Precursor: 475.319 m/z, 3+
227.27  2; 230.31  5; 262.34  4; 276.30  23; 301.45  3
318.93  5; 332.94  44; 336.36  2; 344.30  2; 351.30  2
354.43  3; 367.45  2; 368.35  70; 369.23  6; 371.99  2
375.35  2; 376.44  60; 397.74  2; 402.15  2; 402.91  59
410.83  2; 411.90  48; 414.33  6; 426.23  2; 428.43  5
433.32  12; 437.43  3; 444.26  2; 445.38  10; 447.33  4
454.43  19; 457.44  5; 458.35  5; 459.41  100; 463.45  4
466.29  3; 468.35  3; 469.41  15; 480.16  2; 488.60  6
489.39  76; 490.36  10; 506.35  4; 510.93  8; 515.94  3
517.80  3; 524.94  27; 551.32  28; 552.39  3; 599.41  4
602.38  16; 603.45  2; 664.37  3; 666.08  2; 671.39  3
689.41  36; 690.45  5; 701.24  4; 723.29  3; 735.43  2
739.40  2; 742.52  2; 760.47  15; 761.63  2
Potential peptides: {"[+229.1629]-ALHLASLIK[+229.1629]": "99%"}
PTMs: a TMT 6/10/11-plex tag on the N-terminus and a TMT 6/10/11-plex tag on K9 | Molecular formula: C61[13C]8H120N14[15N]2O15 | Theoretical neutral mass: 1422.9328 Da | Share of listed intensity explained: 81% | Backbone bonds with an ion: 7 of 8 | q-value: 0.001 | Organism: Mus musculus | Observed mass: 1422.935 Da | Peptide ends: one end was not made by the enzyme | Order not shown by the fragments: A1-L2
Fragment ions: y1 = 376.44 | y2 = 489.39 | y3 = 602.38 | y4 = 689.41 | y5 = 760.47 | y6^2 = 437.43 | b2 = 414.33 | b3 = 551.32 | b3^2 = 276.30 | b4 = 664.37 | b4^2 = 332.94 | b5 = 735.43 | b5^2 = 368.35 | b6^2 = 411.90 | b7^2 = 468.35 | b8^2 = 524.94 | y5-H2O = 742.52 | b6-H2O^2 = 402.91 | b7-H2O^2 = 459.41 | p-H2O^3 = 469.41 | y2 13C = 490.36 | b3 13C = 552.39 | y3 13C = 603.45 | y4 13C = 690.45 | y5 13C = 761.63

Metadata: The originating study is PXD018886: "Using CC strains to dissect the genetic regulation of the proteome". Taxon: Mus musculus. Sample details: material: liver; strain: Collaborative Cross inbred strains (mixed); mixed: 10 Collaborative Cross mice of both sexes plus pooled reference channel. The digest was prepared with trypsin. The spectra come from Orbitrap Fusion Lumos, and fragmentation was by CID. MS2 resolution: low (0.5 m/z tolerance).